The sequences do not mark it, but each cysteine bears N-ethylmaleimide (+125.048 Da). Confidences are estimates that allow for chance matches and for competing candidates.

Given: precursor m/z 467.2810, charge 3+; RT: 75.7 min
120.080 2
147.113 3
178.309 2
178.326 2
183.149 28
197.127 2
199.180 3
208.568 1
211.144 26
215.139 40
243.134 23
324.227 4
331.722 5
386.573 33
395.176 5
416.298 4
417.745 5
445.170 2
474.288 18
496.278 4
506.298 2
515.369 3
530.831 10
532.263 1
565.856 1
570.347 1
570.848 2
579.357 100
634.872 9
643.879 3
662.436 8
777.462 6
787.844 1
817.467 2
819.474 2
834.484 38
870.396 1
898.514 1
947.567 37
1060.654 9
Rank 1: IEPLIGDFVRIK
Posterior probability: 99%
PTMs: none
Bonds covered: 10 of 11
Order taken from the database: R10-I11
Fragment annotation:
imm(F)	120.080
y1	147.113
internal PL-CO	183.149
internal PL	211.144
a2	215.139
b2	243.134
internal PLI	324.227
y5++	331.722
y10+++	386.573
y3	416.298
y7++	417.745
y8++	474.288
internal PLIGD	496.278
y4	515.369
y9++	530.831
y10-H2O++	570.347
y10-NH3++	570.848
y10++	579.357
y11-H2O++	634.872
y11++	643.879
y5	662.436
y6	777.462
y7	834.484
y8	947.567
y9	1060.654

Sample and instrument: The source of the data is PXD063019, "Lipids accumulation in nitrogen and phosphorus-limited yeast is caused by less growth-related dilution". Species listed for the study: Yarrowia lipolytica and Rhodotorula toruloides. The sample: strain: IFO0880; material: cells; method: label-free data-dependent acquisition, Orbitrap Fusion Lumos. Digest: trypsin. Fragmentation: HCD.